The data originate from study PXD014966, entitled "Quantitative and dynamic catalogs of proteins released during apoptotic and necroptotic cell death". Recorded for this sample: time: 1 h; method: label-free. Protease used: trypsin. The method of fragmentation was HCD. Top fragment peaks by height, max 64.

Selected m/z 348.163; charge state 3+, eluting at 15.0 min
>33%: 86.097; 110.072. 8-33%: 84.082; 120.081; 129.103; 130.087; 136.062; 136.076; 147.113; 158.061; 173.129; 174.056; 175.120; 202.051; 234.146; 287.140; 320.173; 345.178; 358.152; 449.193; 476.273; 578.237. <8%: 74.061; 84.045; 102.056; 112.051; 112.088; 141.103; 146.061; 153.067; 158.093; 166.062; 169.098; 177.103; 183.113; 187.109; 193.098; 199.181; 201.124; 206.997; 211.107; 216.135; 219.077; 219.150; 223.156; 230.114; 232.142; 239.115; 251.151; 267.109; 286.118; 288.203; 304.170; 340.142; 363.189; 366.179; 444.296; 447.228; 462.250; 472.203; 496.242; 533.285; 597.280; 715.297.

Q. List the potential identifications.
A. VDLHEGC[Carbamidomethyl]GR
Estimated probability: 99%

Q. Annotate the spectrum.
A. {"Imm-H": 110.072, "Imm-L/I": 86.097, "y6 2+": 358.152, "y5": 578.237, "y1": 175.120, "y4": 449.193, "Imm-E-H2O": 84.045, "Imm-E": 102.056, "internal DLH": 366.179, "Imm-R-NH3": 112.088, "y1-NH3": 158.093, "y6": 715.297, "y8 2+": 472.203, "y2": 232.142, "a2": 187.109}

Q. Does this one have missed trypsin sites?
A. It has none.

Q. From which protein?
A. E3 ubiquitin-protein ligase MYCBP2 (MYCBP2, O75592), residues 4312 to 4320.

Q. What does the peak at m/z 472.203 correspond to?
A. m/z 472.203 corresponds to y8 2+, i.e. the last 8 residues (DLHEGCGR), charge 2+.